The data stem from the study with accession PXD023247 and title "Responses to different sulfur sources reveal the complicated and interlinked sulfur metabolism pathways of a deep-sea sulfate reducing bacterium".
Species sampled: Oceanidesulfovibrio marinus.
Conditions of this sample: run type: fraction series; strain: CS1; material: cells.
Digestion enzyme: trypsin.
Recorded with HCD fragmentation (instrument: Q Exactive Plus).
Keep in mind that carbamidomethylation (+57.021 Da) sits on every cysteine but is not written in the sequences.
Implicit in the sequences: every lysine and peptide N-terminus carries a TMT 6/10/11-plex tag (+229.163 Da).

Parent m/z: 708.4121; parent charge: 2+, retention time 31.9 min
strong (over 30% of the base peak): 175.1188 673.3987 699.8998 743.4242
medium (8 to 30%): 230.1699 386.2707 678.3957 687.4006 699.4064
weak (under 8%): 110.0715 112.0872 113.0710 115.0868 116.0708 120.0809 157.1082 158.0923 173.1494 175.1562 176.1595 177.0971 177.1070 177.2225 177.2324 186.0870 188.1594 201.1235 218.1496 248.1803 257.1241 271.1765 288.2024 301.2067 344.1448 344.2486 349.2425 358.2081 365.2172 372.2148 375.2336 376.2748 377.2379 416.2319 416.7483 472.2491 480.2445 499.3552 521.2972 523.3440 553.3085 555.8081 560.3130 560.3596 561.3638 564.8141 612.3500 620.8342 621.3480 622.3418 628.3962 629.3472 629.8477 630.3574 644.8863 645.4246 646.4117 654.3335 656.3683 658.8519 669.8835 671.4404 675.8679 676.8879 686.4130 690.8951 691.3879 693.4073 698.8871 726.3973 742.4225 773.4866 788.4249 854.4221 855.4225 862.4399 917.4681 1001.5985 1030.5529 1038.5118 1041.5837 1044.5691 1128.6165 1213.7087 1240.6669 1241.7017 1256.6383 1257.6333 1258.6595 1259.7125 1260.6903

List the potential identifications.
{"RLEDLANSLR": "99%"}

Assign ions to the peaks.
112.0872,imm R-NH3
157.1082,y1-H2O
158.0923,y1-NH3
175.1188,y1
186.0870,int(AN)
201.1235,int(SL)
230.1699,whole tag
271.1765,y2-NH3
288.2024,y2
358.2081,y3-NH3
375.2336,y3
386.2707,b1
472.2491,y4-NH3
499.3552,b2
521.2972,b7^2
555.8081,b8-H2O^2
560.3130,y5
564.8141,b8^2
612.3500,b9-H2O^2
628.3962,b3
656.3683,y6-NH3
673.3987,y6
699.4064,parent-H2O^2
699.8998,parent-NH3^2
726.3973,b4-NH3
743.4242,b4
788.4249,y7
917.4681,y8
1030.5529,y9
1041.5837,b7
1128.6165,b8
1213.7087,a9
1241.7017,b9

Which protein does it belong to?
DUF2333 domain-containing protein (DQK91_03720, A0A6P1ZJL6), residues 401 to 410.

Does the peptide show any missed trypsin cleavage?
Number missed: 1, directly after R1.